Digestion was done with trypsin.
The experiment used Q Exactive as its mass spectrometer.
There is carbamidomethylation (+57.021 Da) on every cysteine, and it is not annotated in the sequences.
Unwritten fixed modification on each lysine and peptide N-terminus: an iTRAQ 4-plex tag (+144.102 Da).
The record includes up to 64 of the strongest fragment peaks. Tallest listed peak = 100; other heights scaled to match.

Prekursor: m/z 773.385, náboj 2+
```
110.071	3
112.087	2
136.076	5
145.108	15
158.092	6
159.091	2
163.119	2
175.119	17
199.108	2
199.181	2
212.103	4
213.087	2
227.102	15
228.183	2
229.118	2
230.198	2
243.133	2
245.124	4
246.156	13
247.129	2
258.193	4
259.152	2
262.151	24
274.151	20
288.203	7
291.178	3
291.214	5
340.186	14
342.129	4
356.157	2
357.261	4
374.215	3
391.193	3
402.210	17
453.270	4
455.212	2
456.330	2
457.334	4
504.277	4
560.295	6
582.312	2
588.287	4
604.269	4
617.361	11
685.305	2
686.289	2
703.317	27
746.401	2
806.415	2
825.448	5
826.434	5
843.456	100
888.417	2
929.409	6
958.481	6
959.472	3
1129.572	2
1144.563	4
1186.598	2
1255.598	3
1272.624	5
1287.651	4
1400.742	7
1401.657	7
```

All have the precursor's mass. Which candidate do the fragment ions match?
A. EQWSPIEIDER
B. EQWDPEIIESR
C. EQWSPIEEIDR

EQWDPEIIESR, labeled B.

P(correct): 0.99
Marked peaks:
y(1) 175.12
y(2) 262.15
y(3) 391.19
y(4) 504.28
y(5) 617.36
y(6) 746.40
y(7) 843.46
y(8) 958.48
y(9) 1144.56
y(10) 1272.62
b(1) 274.15
b(2) 402.21
b(3) 588.29
b(4) 703.32
b(6) 929.41
y(1)-NH3 158.09
y(2)-NH3 245.12
y(7)-H2O 825.45
y(7)-NH3 826.43
y(10)-NH3 1255.60
b(4)-H2O 685.31
b(4)-NH3 686.29
a(1) 246.16
a(2) 374.22
a(3) 560.30
internal PE-CO 199.11
internal DP 213.09
internal PE 227.10
internal EI 243.13
internal PEI 340.19
internal DPE 342.13
internal PEII 453.27
internal DPEI 455.21
internal PEIIE 582.31
R-NH3 immonium 112.09
W immonium 159.09
whole tag 145.11